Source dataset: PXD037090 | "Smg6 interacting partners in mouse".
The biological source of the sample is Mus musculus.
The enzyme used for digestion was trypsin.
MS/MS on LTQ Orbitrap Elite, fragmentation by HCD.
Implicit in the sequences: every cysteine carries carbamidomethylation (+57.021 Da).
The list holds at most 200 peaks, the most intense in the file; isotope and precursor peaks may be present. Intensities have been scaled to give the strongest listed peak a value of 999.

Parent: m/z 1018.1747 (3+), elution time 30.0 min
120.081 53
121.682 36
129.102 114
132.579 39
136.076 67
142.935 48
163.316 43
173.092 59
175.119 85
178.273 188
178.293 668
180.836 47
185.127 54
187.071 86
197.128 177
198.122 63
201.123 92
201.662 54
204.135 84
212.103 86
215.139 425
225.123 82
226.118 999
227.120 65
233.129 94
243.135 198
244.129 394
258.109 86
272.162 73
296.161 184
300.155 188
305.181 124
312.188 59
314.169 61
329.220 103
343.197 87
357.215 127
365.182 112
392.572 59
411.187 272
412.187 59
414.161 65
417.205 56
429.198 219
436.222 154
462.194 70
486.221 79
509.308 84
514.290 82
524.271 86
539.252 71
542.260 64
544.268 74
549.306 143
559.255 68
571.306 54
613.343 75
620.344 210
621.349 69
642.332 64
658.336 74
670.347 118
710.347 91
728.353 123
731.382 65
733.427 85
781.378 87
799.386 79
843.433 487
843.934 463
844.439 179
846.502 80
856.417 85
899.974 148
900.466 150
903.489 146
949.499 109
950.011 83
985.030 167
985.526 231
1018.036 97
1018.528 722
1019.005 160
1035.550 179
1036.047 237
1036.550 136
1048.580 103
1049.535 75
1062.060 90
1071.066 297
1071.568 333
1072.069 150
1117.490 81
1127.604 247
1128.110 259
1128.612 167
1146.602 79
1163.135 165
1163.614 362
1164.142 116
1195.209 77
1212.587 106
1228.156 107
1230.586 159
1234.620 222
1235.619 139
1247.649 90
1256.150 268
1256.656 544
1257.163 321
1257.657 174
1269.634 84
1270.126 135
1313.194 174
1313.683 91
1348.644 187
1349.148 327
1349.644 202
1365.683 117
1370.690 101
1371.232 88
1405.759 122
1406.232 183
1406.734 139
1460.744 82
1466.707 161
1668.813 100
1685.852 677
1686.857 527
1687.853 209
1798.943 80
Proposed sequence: GSVLPNSDKKADCTITMADSDLLALMTGK - 99%
PTMs: only the fixed ones
Elemental formula: C127H218N34O46S3
Theoretical neutral mass: 3051.4927 Da
Precursor error: +3.1 ppm
Bond coverage: 14 of 28
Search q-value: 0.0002
Observed mass: 3051.502 Da
Identified fragments: {"129.10": "y1-H2O", "204.14": "y2", "226.12": "b3-H2O", "227.12": "b3-H2O isotope", "244.13": "b3", "305.18": "y3", "329.22": "a4", "357.22": "b4", "414.16": "internal PNSD", "436.22": "y4", "542.26": "internal PNSDK", "549.31": "y5", "620.34": "y6", "621.35": "y6 isotope", "670.35": "internal PNSDKK", "728.35": "b14-H2O^2", "733.43": "y7", "846.50": "y8", "1048.58": "y10", "1163.61": "y11", "1234.62": "y12", "1235.62": "y12 isotope", "1348.64": "y25^2", "1349.15": "y25^2 isotope", "1349.64": "y25^2 2nd isotope", "1365.68": "y13", "1466.71": "y14"}
Probably co-isolated: EIADLGEALATAVIPQWQKDEQRETLK (3+, m/z 1018.20): b2 243.14, b3 314.17, b4 429.20, b8 799.39, y7 903.49, y11 1460.74, y13 1685.85, y14 1798.94